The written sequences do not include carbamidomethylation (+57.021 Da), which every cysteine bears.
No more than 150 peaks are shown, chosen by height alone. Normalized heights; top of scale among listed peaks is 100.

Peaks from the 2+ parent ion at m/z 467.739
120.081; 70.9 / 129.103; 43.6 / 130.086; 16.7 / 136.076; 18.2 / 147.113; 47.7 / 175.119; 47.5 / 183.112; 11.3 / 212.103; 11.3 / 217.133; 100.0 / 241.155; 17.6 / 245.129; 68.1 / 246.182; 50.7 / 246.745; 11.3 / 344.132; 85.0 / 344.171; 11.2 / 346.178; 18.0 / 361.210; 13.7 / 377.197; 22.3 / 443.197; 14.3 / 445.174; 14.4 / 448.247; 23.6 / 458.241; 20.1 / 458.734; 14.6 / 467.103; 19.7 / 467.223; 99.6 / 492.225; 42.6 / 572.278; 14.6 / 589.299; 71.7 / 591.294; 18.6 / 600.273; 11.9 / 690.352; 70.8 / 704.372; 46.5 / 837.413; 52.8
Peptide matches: {"PFTPMDVK": "99%"}
Modifications: none; Formula: C43H67N9O12S; Calculated mass: 933.4630 Da; Intensity explained: 57%; Backbone bonds with an ion: 6 of 7; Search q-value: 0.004; Residues whose order the peaks leave open: P4-M5
Peak assignments:
- imm. F, 120.081
- y1-H2O, 129.103
- y1-NH3, 130.086
- y1, 147.113
- a2, 217.133
- b2, 245.129
- y2, 246.182
- b3, 346.178
- y3, 361.210
- int PMDV, 443.197
- int TPMD, 445.174
- prec-H2O++, 458.734
- y5-NH3, 572.278
- y5, 589.299
- y6, 690.352
- y7, 837.413

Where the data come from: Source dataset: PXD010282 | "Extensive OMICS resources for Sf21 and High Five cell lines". The study covers Spodoptera frugiperda and Trichoplusia ni. Recorded for this sample: strain: High Five; material: cells; extract: tryptic peptides, high pH reversed-phase prefractionated; method: MaxQuant Andromeda peak list, HCD FTMS. Protease for the digest: trypsin. Fragments with a clear isotope pattern were recalculated as singly charged ions.